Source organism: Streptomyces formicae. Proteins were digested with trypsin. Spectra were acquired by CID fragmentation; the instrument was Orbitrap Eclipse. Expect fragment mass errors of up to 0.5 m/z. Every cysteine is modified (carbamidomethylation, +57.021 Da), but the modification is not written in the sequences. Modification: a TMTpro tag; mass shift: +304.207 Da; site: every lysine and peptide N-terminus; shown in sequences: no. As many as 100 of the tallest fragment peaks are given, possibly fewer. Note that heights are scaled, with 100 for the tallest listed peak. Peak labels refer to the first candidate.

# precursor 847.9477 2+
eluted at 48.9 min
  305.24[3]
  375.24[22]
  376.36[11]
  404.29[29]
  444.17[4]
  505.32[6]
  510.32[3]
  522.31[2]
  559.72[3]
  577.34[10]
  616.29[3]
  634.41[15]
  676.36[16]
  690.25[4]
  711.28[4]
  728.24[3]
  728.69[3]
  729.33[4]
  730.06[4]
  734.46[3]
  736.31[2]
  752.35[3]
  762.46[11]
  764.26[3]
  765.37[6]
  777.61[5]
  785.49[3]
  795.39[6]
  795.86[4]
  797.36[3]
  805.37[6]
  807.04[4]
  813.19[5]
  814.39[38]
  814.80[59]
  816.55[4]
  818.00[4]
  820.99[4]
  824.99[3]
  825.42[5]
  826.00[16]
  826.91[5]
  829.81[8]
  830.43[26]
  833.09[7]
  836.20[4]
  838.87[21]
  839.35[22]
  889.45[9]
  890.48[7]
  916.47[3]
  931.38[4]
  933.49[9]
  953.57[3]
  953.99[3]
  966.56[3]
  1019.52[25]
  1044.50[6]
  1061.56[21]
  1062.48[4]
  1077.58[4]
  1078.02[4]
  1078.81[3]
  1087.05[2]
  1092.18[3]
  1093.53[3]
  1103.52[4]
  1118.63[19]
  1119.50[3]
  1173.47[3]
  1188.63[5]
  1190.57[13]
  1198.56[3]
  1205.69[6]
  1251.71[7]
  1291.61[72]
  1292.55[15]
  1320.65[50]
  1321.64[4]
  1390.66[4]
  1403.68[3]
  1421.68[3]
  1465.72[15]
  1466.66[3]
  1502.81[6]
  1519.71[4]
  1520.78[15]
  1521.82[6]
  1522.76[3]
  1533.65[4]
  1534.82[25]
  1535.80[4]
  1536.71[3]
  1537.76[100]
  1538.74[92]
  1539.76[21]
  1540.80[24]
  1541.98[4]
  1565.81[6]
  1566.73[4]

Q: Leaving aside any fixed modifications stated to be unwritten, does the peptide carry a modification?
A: No, none to report.

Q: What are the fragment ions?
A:
y3 +TVR	375.24
y5 +SD	577.34
y6 +V	676.36
y7 +E	805.37
y8 +Q	933.49
y9 +Q	1061.56
y10 +E	1190.57
y11 +T	1291.61
b1 +V	404.29
b2 +T	505.32
b3 +E	634.41
b4 +Q	762.46
b6 +QE	1019.52
b7 +V	1118.63
b8 +S	1205.69
b9 +D	1320.65
b10 +T	1421.68
b11 +V	1520.78
y8-NH3	916.47
y9-NH3	1044.50
b3-H2O	616.29
b8-NH3	1188.63
b10-H2O	1403.68
b11-H2O	1502.81
a4	734.46
precursor-H2O(2+)	838.87
y9+i	1062.48
b7+i	1119.50
y11+i	1292.55
b9+i	1321.64
b11+i	1521.82

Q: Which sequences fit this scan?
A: VTEQQEVSDTVR (secure, 99%)

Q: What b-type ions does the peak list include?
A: b1, b2, b3, b4, b6, b7, b8, b9, b10 and b11.